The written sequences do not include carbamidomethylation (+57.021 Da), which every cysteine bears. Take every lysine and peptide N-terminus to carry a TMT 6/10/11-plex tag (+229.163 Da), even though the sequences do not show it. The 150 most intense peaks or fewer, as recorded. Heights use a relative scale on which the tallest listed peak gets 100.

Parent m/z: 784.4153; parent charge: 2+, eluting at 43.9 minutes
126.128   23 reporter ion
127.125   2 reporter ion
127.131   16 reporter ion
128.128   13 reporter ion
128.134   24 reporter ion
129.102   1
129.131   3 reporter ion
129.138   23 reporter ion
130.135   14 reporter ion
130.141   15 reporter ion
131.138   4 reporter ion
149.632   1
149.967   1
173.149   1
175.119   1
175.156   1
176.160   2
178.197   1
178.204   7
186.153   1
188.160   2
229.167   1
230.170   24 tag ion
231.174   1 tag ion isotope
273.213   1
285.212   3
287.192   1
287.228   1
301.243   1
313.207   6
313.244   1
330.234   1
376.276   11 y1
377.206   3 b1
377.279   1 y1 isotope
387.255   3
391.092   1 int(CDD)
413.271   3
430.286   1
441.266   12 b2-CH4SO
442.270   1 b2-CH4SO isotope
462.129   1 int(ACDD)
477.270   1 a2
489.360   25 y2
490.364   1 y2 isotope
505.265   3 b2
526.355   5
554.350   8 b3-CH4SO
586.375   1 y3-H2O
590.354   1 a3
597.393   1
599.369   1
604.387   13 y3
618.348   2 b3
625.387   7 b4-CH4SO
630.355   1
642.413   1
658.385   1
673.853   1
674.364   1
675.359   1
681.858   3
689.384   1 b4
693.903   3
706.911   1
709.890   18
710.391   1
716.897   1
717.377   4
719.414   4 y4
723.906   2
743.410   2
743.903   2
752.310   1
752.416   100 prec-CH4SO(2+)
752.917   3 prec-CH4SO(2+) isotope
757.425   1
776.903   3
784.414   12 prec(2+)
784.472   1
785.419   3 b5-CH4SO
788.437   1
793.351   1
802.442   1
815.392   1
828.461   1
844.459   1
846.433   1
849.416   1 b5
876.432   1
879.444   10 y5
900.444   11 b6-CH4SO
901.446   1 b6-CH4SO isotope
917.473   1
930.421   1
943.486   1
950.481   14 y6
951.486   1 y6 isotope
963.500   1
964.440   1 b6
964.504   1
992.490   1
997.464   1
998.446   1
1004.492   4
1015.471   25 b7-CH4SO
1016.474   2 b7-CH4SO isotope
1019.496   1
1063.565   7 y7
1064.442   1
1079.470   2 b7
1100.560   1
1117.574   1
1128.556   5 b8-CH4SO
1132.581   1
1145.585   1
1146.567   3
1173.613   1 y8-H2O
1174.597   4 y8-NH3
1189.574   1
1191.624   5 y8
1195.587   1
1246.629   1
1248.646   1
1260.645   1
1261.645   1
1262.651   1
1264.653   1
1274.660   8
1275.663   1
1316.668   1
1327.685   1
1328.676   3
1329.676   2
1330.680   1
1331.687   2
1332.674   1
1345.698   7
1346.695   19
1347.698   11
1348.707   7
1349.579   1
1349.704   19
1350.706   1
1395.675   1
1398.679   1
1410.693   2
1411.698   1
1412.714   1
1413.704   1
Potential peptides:
  M(+15.99)QLACDDLK: 0.99
PTMs: oxidation on M1; Formula: C60[13C]8H116N14[15N]2O21S2; Theoretical neutral mass: 1566.8151 Da; Precursor error: +0.6 ppm; Matched intensity: 69%; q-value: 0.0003; From protein: Tetratricopeptide repeat protein 39C (Ttc39c, Q8VE09); Neutral mass: 1566.816 Da; Order not shown by the fragments: none

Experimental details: The sample analysed here came from Mus musculus. Recorded for this sample: run type: fraction series; material: liver; genotype: Hlcs floxed; time: 24 h fasted; tmt mix: eGFP-injected control and iCre-injected Hlcs liver knockout; fraction: 15. Digestion protease: trypsin. Acquired on Orbitrap Fusion Lumos with HCD.